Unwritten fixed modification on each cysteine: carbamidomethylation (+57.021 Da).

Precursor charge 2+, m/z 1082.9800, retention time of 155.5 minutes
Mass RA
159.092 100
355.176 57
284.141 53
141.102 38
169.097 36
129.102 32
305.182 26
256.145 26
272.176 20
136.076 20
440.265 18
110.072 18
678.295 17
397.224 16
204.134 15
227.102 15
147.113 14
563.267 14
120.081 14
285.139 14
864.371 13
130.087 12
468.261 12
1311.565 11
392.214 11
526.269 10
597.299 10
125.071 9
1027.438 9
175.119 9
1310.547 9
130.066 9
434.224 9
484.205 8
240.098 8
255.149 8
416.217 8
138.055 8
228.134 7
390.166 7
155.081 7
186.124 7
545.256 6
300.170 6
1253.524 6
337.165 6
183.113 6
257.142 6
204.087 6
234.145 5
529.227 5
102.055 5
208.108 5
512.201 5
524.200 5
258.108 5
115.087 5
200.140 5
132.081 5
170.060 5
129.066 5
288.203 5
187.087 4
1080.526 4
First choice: APWIEQEGPEYWDEETGK via the M+1 peak (90%)
Modified residues: none | Elemental formula: C98H134N22O34 | Backbone bonds with an ion: 14 of 17
Annotated peaks:
E immonium: 102.06
y(1)-H2O: 129.10
y(1)-NH3: 130.09
Y immonium: 136.08
a(2): 141.10
y(1): 147.11
internal-GP: 155.08
W immonium: 159.09
b(2): 169.10
y(2)-H2O: 186.12
y(2): 204.13
internal-PE: 227.10
internal-EQ-H2O: 240.10
internal-PW-CO: 256.15
internal-EQ: 258.11
internal-WI-CO: 272.18
internal-PW: 284.14
internal-WI: 300.17
y(3): 305.18
b(3)-H2O: 337.17
b(3): 355.18
internal-PEY: 390.17
internal-PWI: 397.22
y(4)-H2O: 416.22
y(4): 434.22
a(4): 440.27
b(4): 468.26
internal-PWIE: 526.27
y(5)-H2O: 545.26
y(5): 563.27
b(5): 597.30
y(6): 678.30
y(7): 864.37
y(8): 1027.44
y(10): 1253.52
y(11): 1310.55

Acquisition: Sample source (organism): Homo sapiens. The sample: material: primary fibroblasts; treatment: interleukin 1-beta; extract: cytoplasmic fraction; method: Q Exactive, data-dependent, label-free. Peptides were fragmented with HCD.